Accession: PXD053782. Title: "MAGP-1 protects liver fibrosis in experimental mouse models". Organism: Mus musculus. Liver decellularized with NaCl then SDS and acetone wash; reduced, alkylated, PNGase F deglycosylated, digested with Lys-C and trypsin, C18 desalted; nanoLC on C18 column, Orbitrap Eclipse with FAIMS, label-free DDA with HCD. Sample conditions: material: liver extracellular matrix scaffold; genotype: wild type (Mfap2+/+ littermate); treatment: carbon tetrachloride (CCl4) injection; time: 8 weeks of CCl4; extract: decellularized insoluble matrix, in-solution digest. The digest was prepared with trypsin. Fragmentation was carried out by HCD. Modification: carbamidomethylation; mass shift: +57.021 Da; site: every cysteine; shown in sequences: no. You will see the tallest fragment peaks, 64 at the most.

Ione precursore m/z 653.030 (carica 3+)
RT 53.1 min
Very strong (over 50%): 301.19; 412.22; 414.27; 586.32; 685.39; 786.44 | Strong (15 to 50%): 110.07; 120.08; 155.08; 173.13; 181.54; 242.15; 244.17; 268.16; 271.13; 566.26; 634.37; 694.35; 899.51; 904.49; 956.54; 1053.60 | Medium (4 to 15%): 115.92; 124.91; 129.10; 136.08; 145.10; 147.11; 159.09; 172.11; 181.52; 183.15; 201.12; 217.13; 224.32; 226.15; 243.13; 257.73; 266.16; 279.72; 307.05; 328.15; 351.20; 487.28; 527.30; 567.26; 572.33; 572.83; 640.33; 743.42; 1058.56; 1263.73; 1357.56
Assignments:
- y1, 147.11
- y2, 244.17
- y3, 301.19
- y4, 414.27
- y6, 586.32
- y7, 685.39
- y8, 786.44
- y9, 899.51
- y10, 956.54
- y11, 1053.60
- y11(2+), 527.30
- y13, 1263.73
- b2, 271.13
- b3, 328.15
- b5, 566.26
- b6, 694.35
- b8, 904.49
- b10, 1058.56
- y1-18, 129.10
- y2-18, 226.15
- a2, 243.13
- int. PG, 155.08
- int. TV-28, 173.13
- int. TV, 201.12
- int. HK, 266.16
- int. LPG, 268.16
- immonium H, 110.07
Peptide: [+27.9949]-EIGTHKPLPGITVGDIGPK [85%]; alternatively other [15%]
Modifications: formylation on the N-terminus | Elemental formula: C88H145N23O27 | Theoretical neutral mass: 1956.0680 Da | Explained intensity: 66% | Bond coverage: 14 of 18 | Order not fixed by the main ion series: E1-I2, T4-H5, P7-L8, G14-D15